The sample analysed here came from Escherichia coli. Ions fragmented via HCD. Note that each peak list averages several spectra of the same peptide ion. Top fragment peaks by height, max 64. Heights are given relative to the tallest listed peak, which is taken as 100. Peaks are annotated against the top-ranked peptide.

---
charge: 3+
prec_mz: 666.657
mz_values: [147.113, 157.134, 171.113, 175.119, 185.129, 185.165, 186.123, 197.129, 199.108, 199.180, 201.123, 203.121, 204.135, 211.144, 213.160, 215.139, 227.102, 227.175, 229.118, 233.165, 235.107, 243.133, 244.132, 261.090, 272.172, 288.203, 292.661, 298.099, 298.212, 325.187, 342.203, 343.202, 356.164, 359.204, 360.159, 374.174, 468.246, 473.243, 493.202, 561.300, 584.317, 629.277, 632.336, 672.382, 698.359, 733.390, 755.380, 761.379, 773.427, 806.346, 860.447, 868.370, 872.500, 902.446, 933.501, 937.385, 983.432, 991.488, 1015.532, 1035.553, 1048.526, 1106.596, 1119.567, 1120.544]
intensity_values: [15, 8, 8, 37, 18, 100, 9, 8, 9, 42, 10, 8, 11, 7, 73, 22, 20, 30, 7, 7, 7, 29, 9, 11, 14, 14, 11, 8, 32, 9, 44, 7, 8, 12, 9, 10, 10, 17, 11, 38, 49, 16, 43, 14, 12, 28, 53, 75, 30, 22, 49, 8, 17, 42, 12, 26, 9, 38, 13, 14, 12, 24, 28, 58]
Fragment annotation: {"175.12": "y1 +R", "272.17": "y2 +P", "359.20": "y3 +S", "244.13": "y4 2+ +Q", "584.32": "y5 +P", "292.66": "y5 2+", "698.36": "y6 +N", "755.38": "y7 +G", "902.45": "y8 +F", "1015.53": "y9 +L", "243.13": "b2 +IE", "629.28": "b6", "983.43": "b9 +PEQ", "215.14": "a2", "468.25": "internal PEQL"}
Top candidate: IEEEGAPEQLFGNPQSPR
Match confidence: 99%
Alternatives: n/a
Modified residues: none | Intensity explained: 23% | Bond coverage: 11 of 17 | Source protein: Histidine/lysine/arginine/ornithine transport ATP-binding protein HisP (hisP, P07109) | Residues: 230-247 | Species: Escherichia coli | Order not fixed by the main ion series: I1-E2, E3-A6, P7-Q9